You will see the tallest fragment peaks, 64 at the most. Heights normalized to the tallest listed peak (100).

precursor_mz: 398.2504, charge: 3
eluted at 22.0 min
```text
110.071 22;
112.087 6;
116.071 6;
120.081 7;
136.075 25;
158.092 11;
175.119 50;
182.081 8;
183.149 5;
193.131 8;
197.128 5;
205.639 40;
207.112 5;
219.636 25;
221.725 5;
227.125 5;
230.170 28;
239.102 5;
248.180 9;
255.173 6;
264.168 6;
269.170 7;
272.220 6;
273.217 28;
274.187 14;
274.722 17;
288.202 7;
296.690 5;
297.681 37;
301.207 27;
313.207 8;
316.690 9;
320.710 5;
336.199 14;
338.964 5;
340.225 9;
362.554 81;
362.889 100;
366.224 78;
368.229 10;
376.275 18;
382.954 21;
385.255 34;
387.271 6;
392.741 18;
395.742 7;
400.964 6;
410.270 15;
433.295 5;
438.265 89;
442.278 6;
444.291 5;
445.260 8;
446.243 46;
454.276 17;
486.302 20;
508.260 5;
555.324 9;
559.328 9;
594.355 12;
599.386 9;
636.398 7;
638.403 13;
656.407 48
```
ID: [TMT6plex]-AHVGLTPIR (very strong, 99%)
Mods: a TMT 6/10/11-plex tag on the N-terminus
Molecular formula: C51[13C]4H94N15[15N]O13
Monoisotopic mass: 1191.7291 Da
Matched intensity: 41%
Backbone bonds with an ion: 8 of 8
Precursor neutral mass: 1191.729 Da
Peak identities: y1 = 175.119; y2 = 288.202; y3 = 385.255; y3 2+ = 193.131; y4 = 486.302; y5 = 599.386; y6 = 656.407; b1 = 301.207; b2 = 438.265; b2 2+ = 219.636; b3 2+ = 269.170; b4 = 594.355; b4 2+ = 297.681; y1-NH3 = 158.092; y3-NH3 = 368.229; y6-H2O = 638.403; b6-H2O 2+ = 395.742; a2 = 410.270; imm. H = 110.071; imm. R-NH3 = 112.087; whole tag = 230.170

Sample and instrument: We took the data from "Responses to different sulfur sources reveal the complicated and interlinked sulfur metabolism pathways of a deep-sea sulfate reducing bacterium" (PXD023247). The sample analysed here came from Oceanidesulfovibrio marinus. enzyme=trypsin. Instrument: Q Exactive Plus; fragmentation: HCD.